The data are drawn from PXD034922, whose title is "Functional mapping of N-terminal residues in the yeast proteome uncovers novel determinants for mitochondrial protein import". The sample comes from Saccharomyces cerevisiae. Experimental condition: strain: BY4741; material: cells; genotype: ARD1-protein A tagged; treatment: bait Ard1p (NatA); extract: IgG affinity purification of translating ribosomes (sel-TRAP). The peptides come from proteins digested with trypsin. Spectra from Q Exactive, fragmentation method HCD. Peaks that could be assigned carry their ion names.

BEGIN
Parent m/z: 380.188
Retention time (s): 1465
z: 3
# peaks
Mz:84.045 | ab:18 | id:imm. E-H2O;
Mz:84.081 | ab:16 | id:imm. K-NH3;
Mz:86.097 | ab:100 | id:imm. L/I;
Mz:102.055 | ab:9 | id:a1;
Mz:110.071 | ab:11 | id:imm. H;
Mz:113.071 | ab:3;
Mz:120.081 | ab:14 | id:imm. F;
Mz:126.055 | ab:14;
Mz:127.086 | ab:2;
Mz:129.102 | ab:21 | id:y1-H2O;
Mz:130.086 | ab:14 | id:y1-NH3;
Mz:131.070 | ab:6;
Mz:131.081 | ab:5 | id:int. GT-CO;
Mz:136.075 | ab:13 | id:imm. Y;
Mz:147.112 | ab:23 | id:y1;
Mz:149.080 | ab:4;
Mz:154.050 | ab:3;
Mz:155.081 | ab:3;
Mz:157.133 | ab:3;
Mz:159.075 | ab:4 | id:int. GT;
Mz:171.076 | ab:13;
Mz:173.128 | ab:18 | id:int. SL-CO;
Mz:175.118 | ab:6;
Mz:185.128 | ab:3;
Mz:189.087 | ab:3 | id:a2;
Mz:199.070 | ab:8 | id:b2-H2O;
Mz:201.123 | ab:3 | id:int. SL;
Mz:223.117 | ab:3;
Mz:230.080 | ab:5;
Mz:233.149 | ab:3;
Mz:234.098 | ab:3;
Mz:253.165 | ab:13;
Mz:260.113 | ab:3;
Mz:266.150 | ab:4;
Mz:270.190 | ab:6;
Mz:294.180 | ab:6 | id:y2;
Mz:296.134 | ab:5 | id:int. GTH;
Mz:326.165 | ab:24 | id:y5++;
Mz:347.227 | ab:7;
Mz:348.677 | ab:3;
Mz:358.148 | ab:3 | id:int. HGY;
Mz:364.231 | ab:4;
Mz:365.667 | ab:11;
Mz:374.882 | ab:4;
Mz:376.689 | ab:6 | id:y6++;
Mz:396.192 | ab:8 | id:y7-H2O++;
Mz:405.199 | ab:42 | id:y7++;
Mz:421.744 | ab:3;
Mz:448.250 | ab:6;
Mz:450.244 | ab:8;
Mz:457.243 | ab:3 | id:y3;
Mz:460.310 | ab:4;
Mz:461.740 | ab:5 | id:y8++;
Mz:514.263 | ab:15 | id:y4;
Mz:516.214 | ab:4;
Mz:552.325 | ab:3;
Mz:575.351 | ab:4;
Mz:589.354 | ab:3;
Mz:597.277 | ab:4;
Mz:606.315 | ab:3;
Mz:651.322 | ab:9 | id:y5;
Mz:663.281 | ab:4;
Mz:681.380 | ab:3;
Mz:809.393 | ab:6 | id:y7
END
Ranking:
- ESLGTHGYFK 99%
Modifications: none
Elemental formula: C52H75N13O16
Calculated mass: 1137.5455 Da
Intensity explained: 70%
Bonds covered: 8 of 9
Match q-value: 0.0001
Taxon: Saccharomyces cerevisiae
Stretches of unproven order: E1-S2